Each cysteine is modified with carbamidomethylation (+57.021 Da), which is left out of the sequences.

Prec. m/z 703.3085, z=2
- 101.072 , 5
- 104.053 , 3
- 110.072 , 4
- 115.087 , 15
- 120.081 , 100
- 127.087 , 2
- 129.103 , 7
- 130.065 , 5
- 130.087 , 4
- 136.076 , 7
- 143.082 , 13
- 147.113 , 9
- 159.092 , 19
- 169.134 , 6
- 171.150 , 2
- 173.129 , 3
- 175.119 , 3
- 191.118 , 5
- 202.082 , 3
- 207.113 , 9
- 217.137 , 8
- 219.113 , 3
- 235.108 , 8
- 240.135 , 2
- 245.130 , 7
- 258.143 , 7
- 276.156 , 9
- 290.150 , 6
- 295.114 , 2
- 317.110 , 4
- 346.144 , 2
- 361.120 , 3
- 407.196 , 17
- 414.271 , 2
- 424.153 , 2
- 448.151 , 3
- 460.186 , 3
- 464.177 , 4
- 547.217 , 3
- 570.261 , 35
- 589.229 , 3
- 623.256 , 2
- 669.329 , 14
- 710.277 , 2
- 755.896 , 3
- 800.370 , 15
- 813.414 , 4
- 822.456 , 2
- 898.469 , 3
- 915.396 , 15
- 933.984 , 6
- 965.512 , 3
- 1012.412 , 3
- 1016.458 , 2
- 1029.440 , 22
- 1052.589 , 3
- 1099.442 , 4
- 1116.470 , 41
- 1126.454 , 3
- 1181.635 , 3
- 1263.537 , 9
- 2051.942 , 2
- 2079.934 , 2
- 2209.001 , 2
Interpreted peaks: [(147.113, "y1"), (276.156, "y2"), (407.196, "y3"), (570.261, "y4"), (669.329, "y5"), (800.370, "y6"), (915.396, "y7"), (1029.440, "y8"), (1116.470, "y9"), (1263.537, "y10"), (143.082, "b2"), (290.150, "b3"), (129.103, "y1-H2O"), (130.087, "y1-NH3"), (258.143, "y2-H2O"), (1012.412, "y8-NH3"), (1099.442, "y9-NH3"), (589.229, "b6-NH3"), (115.087, "a2"), (191.118, "internal AF-CO"), (202.082, "internal SN"), (207.113, "internal FS-CO"), (219.113, "internal AF"), (235.108, "internal FS"), (295.114, "internal YM"), (317.110, "internal SND"), (346.144, "internal DMV"), (361.120, "internal NDM"), (424.153, "internal YME"), (448.151, "internal SNDM"), (460.186, "internal NDMV"), (464.177, "internal FSND"), (104.053, "Imm-M"), (120.081, "Imm-F"), (136.076, "Imm-Y")]
First choice: AAFSNDMVYMEK
Confidence in the match: confident
Mods: none
Molecular formula: C61H92N14O20S2
Calculated monoisotopic mass: 1404.6054 Da
Error: -2.1 ppm
Bonds covered: 10 of 11

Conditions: The sample was sourced from Enterobacter cloacae. Recorded for this sample: strain: ATCC 23355; material: cell lysate; extract: streptavidin enrichment of click-labelled proteins. Protease for the digest: trypsin. The experiment used Q Exactive Plus as its mass spectrometer. Processing: isotope clusters collapsed and converted to charge 1; other peaks left as measured.